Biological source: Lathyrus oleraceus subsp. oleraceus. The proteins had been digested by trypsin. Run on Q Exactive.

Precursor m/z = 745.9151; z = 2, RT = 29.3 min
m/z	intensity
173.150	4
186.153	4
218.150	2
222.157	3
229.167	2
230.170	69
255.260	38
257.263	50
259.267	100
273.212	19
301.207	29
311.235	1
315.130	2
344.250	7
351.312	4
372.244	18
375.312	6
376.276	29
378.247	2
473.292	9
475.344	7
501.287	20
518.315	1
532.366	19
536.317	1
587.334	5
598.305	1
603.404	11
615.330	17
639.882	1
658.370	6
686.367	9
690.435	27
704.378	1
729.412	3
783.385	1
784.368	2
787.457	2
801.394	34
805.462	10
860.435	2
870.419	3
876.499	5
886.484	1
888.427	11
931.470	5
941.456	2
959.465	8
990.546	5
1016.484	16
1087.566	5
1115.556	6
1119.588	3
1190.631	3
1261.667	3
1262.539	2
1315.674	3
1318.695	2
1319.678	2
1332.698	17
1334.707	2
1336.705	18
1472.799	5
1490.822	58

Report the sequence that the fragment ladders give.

The uncharged mass of the precursor at m/z 745.9151 (2+) is 1489.816 Da.

y ions in order from the C-terminus, measured from water plus a proton (19.018):
y1 376.276: +357.258 = K(+229.16)
y2 475.344: +99.068 = V
y3 532.366: +57.022 = G
y4 603.404: +71.038 = A
y5 690.435: +87.031 = S
y6 805.462: +115.027 = D
y7 876.499: +71.037 = A
y8 990.546: +114.047 = N
y9 1119.588: +129.042 = E
y10 1190.631: +71.043 = A
Last y -> MH+ (whole peptide): 300.19 = A with the terminal +229.16

The b ladder begins at 1.007 (a proton) and is read from the N-terminus:
b1 301.207: +300.200 = A with the terminal +229.16
b2 372.244: +71.037 = A
b3 501.287: +129.043 = E
b4 615.330: +114.043 = N
b5 686.367: +71.037 = A
b6 801.394: +115.027 = D
b7 888.427: +87.033 = S
b8 959.465: +71.038 = A
b9 1016.484: +57.019 = G
b10 1115.556: +99.072 = V
From the last b ion to the whole peptide (MH+, less water): 357.26 = K(+229.16)

Match = [TMT6plex]-AAENADSAGVK[TMT6plex], mass (calc.) = 1489.814 Da.

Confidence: 99%
Assignments: 230.170 = tag ion | 1490.822 = prec | 801.394 = b6 | 376.276 = y1 | 301.207 = b1 | 690.435 = y5 | 501.287 = b3 | 273.212 = a1 | 532.366 = y3 | 372.244 = b2 | 615.330 = b4 | 1016.484 = b9 | 603.404 = y4 | 888.427 = b7 | 805.462 = y6 | 473.292 = a3 | 686.367 = b5 | 959.465 = b8 | 475.344 = y2 | 344.250 = a2 | 1115.556 = b10 | 658.370 = a5 | 876.499 = y7 | 990.546 = y8 | 1087.566 = a10 | 587.334 = a4 | 931.470 = a8 | 1190.631 = y10 | 870.419 = b7-H2O | 1119.588 = y9 | 860.435 = a7 | 941.456 = b8-H2O | 315.130 = int AEN | 784.368 = b6-NH3 | 787.457 = y6-H2O | 783.385 = b6-H2O | 598.305 = b4-NH3